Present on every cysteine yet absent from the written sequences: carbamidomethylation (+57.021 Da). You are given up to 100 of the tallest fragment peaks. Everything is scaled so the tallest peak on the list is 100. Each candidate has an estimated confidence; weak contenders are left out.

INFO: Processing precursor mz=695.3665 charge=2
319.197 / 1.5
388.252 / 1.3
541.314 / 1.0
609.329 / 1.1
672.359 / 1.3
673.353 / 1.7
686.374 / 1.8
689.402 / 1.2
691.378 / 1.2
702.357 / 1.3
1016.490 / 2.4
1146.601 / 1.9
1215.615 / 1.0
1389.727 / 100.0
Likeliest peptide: ATALTQDMNLRR (90%)
Mods: none; Calculated monoisotopic mass: 1388.7194 Da; Intensity explained: 93%; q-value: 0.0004; Protein match: Glucans biosynthesis glucosyltransferase H (opgH, B8GX72); Protein positions: 52-63; Organism: Caulobacter vibrioides; Measured neutral mass: 1388.718 Da
Peak labels: p 1389.727, y8-NH3 1016.490, y9 1146.601, p-H2O++ 686.374, y5-NH3 672.359, y10++ 609.329, b11 1215.615, y4-NH3 541.314

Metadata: Source species: Caulobacter vibrioides NA1000. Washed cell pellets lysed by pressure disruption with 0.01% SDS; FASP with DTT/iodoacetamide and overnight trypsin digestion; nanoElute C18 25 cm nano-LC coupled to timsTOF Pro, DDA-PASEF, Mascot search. Experimental condition: strain: NA1000; material: whole cells. The enzyme used for digestion was trypsin. Data were collected on timsTOF Pro.